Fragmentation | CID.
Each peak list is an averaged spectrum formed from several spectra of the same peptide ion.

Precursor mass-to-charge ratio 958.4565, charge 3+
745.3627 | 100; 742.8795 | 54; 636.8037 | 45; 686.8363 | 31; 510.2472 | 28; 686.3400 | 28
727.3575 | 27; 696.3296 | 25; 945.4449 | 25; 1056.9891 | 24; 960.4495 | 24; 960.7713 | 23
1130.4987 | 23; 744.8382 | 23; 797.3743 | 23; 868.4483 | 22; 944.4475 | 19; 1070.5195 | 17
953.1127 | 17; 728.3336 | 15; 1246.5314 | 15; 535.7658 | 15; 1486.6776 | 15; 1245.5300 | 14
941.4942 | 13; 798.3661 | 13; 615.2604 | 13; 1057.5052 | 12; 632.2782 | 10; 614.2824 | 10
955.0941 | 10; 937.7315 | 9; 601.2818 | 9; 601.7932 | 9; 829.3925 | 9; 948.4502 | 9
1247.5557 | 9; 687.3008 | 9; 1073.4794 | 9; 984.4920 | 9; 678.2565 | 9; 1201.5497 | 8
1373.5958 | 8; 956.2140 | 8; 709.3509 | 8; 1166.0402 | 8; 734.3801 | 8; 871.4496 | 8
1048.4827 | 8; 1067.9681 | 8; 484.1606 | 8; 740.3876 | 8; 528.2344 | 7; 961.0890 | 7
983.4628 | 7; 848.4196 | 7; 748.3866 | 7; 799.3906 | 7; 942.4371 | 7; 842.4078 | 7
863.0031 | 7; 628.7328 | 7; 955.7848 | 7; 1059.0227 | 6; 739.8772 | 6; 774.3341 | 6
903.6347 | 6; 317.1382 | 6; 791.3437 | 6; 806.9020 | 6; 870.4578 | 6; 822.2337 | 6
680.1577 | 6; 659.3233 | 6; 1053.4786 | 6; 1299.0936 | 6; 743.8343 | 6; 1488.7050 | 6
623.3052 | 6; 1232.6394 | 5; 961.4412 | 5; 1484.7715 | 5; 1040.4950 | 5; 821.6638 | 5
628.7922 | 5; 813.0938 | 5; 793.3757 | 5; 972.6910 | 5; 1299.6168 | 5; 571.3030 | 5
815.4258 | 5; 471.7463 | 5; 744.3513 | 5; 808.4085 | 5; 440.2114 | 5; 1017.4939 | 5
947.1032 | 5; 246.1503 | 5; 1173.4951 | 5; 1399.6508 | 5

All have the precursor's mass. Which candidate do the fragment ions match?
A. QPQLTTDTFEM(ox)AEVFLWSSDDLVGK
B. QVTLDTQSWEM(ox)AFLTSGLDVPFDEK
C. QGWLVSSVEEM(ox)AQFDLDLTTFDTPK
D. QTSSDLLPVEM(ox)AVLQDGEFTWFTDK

D

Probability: 99%
Interpreted peaks: {"317.1382": "b3+", "510.2472": "y4+", "528.2344": "y8-H2O++", "614.2824": "b6-H2O+", "615.2604": "b6-NH3+", "632.2782": "b6+", "687.3008": "y11++", "696.3296": "y5+", "727.3575": "b7-H2O+", "728.3336": "b7-NH3+", "743.8343": "y12++", "745.3627": "b7+", "793.3757": "y13++", "797.3743": "y6+", "798.3661": "y6+ M+1", "842.4078": "b8+", "941.4942": "b9+", "944.4475": "y7+", "1053.4786": "b10-NH3+", "1070.5195": "b10+", "1073.4794": "y8+", "1130.4987": "y9+", "1245.5300": "y10+", "1246.5314": "y10+ M+1", "1247.5557": "y10+ M+2", "1373.5958": "y11+", "1486.6776": "y12+"}